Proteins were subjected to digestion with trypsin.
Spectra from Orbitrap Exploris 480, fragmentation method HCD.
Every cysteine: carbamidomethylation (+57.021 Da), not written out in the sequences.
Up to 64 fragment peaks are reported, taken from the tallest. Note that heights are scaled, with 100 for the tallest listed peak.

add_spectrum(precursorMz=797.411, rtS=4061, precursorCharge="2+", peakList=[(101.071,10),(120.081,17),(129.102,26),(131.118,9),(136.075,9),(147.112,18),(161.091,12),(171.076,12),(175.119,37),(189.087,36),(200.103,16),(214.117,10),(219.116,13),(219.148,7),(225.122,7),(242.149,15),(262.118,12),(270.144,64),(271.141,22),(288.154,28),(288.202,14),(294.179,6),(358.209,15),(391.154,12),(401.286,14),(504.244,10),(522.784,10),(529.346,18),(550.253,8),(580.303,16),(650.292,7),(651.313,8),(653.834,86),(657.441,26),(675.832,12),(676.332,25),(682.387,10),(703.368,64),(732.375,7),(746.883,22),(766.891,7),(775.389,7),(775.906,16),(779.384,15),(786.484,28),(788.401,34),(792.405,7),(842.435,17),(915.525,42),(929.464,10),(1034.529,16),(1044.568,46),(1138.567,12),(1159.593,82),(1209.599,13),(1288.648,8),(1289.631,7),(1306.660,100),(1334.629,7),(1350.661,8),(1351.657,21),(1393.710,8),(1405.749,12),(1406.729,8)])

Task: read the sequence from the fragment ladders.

Precursor (2+) at m/z 797.411: neutral mass 1592.807 Da.

For the y series, read from the C-terminus and start from water plus a proton (19.018):
y1 175.119: +156.101 = R
y2 288.202: +113.083 = L/I
y3 401.286: +113.084 = L/I
y4 529.346: +128.060 = Q
y5 657.441: +128.095 = K
y6 786.484: +129.043 = E
y7 915.525: +129.041 = E
y8 1044.568: +129.043 = E
y9 1159.593: +115.025 = D
y10 1306.660: +147.067 = F
The gap from the last y ion to the whole peptide (MH+) is 287.15, which corresponds to a gap, perhaps M + R

Beginning at a proton (1.007), read the b ions from the N-terminus:
b2 189.087: +188.080 = a gap, perhaps G + M, or S + T
b3 288.154: +99.067 = V
b5 550.253: +262.099 = a gap, perhaps D + F, or M + M

So far the sequence reads [gap 188.080]VFDEEEKQLLR, with masses in place of the unread parts. L stands for leucine or isoleucine, which have the same mass.

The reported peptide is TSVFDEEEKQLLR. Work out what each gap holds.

188.080 Da is TS, whose residues add up to 188.080.
Calculated mass 1592.805 Da; observed 1592.807 Da.

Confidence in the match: firm
Matched peaks: 101.071: immonium Q, 120.081: immonium F, 161.091: a_2, 171.076: b_2-H2O, 175.119: y_1, 189.087: b_2, 242.149: internal QL, 270.144: b_3-H2O, 288.154: b_3, 288.202: y_2, 401.286: y_3, 522.784: y_8 2+, 529.346: y_4, 550.253: b_5, 580.303: y_9 2+, 653.834: y_10 2+, 657.441: y_5, 703.368: y_11 2+, 746.883: y_12 2+, 786.484: y_6, 788.401: parent-H2O 2+, 915.525: y_7, 1044.568: y_8, 1159.593: y_9, 1288.648: y_10-H2O, 1289.631: y_10-NH3, 1306.660: y_10